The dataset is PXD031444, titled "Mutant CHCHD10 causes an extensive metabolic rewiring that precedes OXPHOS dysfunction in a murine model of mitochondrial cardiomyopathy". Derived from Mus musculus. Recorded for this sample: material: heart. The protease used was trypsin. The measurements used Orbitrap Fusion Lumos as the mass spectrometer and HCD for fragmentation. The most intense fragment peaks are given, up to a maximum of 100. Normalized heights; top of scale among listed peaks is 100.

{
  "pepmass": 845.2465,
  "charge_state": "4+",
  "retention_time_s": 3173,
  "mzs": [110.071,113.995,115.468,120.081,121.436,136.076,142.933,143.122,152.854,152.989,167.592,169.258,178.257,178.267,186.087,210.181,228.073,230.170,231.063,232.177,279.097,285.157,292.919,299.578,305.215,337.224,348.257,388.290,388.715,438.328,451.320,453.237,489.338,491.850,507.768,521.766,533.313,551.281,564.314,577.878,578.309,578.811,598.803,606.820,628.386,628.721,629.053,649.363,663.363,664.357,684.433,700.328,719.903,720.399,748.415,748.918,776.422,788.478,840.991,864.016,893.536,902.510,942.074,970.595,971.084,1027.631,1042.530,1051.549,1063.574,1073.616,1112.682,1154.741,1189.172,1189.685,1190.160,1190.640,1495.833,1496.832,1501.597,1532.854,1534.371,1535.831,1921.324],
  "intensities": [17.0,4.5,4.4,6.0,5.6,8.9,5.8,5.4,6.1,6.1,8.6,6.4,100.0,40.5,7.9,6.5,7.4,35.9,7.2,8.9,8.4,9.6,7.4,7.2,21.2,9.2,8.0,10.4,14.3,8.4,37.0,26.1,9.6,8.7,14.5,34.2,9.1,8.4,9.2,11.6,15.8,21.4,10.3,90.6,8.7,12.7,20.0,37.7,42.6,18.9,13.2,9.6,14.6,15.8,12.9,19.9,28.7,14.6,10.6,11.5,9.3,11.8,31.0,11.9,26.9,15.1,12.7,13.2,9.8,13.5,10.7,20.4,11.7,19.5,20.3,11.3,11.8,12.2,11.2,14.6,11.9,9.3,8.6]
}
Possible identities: {"[TMTpro]-RAEDEHLGILGPPIHANVGDK[TMTpro]VK[TMTpro]": "99%"}
PTMs: a TMTpro tag on the N-terminus, a TMTpro tag on K21 and a TMTpro tag on K23
Calculated monoisotopic mass: 3376.9401 Da
Matched intensity: 46%
Taxon: Mus musculus
Precursor neutral mass: 3376.957 Da
Identified fragments:
* 606.820 = b8++
* 663.363 = b9++
* 451.320 = y1
* 521.766 = b6++
* 942.074 = y12++
* 776.422 = b4
* 453.237 = b5++
* 578.811 = b7++ iso1
* 305.215 = whole tag
* 1154.741 = y5
* 629.053 = y12+++ iso2
* 748.918 = b11++ iso1
* 110.071 = imm H
* 720.399 = b10++ iso1
* 578.309 = b7++
* 719.903 = b10++
* 788.478 = y9++
* 388.715 = b4++
* 684.433 = y7++
* 748.415 = b11++
* 1042.530 = b6
* 628.721 = y12+++ iso1
* 1496.832 = b11 iso1
* 1495.833 = b11
* 577.878 = y5++
* 840.991 = precursor-NH3++++
* 285.157 = int(ANV)
* 628.386 = y12+++
* 491.850 = y3++